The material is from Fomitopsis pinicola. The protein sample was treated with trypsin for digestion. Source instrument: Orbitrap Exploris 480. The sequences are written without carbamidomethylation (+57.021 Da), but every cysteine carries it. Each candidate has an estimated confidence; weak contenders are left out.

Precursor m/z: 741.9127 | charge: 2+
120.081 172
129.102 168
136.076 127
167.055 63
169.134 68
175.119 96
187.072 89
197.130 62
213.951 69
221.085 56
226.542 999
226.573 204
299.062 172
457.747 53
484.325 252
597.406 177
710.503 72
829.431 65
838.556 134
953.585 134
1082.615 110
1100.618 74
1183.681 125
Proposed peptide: ADLTEDQILPVLR [99%]
Mods: none | Elemental formula: C65H111N17O22 | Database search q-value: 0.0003
Labelled peaks: {"y1": 175.119, "b2": 187.072, "y4": 484.325, "y5": 597.406, "y6": 710.503, "y7": 838.556, "y8": 953.585, "y9": 1082.615, "y10": 1183.681}